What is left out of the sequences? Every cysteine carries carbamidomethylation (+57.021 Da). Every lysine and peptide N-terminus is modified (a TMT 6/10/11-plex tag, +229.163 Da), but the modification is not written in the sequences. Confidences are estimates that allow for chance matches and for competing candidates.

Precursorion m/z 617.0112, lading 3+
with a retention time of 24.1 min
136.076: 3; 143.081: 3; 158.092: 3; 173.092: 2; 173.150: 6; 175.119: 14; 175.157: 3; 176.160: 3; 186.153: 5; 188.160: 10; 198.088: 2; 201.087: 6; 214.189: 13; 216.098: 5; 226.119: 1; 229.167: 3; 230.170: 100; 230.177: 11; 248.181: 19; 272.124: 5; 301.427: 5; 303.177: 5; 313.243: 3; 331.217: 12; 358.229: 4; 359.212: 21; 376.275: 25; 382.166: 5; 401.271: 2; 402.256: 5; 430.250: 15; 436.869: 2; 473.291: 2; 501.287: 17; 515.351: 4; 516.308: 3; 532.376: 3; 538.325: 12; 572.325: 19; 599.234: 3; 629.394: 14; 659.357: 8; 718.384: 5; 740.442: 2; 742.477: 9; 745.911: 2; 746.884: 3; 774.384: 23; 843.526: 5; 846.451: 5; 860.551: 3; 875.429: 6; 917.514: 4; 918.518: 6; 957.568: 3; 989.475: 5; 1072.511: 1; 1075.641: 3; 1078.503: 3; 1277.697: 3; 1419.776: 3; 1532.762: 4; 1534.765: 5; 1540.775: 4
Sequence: EAAASN(+0.98)TNTLNRK, confident, 99%
Modifications: deamidation on N6
Precursor error: +0.6 ppm
Intensity explained: 65%
Bonds covered: 10 of 12
Species: Mus musculus
Measured neutral mass: 1848.012 Da
Order not fixed by the main ion series: T9-N11
Interpreted peaks:
internal AA: 143.081
internal TN-H2O: 198.088
internal TN: 216.098
tag ion: 230.170
a1: 331.217
b1: 359.212
y1: 376.275
a2: 402.256
b2: 430.250
a3: 473.291
b3: 501.287
y2-NH3: 515.351
y2: 532.376
y7^2: 538.325
b4: 572.325
y3-NH3: 629.394
b5: 659.357
y4-NH3: 742.477
y12^2: 745.911
b6: 774.384
y5-NH3: 843.526
y5: 860.551
b7: 875.429
y6-NH3: 957.568
b8: 989.475
b9-H2O: 1072.511
y7: 1075.641
y9: 1277.697
y11: 1419.776

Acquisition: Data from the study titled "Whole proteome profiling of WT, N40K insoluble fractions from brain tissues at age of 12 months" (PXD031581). The sample material stems from Mus musculus. Experimental condition: run type: fraction series; material: hippocampus; time: 12 months of age; extract: RIPA-insoluble fraction (8 M urea, 2% SDS); tmt mix: wild type and N40K transgenic; fraction: 32. Digestion protease: trypsin. Peptides were fragmented with HCD and the spectra were recorded on Q Exactive HF.